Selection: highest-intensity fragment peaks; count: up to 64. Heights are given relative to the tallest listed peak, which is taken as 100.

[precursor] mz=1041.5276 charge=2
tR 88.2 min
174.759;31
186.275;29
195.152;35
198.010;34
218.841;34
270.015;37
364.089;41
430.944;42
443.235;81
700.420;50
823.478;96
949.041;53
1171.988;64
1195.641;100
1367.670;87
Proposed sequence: ALTGSADVGDWWGPLLGGPGR
How sure: 0.60
Marked peaks:
174.759;31 "none"
186.275;29 "none"
195.152;35 "none"
198.010;34 "none"
218.841;34 "none"
270.015;37 "none"
364.089;41 "none"
430.944;42 "none"
443.235;81 "y5"
700.420;50 "none"
823.478;96 "y9"
949.041;53 "none"
1171.988;64 "none"
1195.641;100 "y11"
1367.670;87 "y13"

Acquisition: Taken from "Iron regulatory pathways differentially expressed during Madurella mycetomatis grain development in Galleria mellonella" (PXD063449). The sample derives from Madurella mycetomatis. Sample details: strain: MM55; material: mycelia; treatment: iron limitation; time: 7 days; medium: iron-deplete yeast nitrogen base with glucose and glutamine, pH 6.5; extract: SDS lysate, FASP tryptic digest. Digestion of the proteins employed trypsin. The instrument in this experiment was Q Exactive; ions were fragmented by HCD.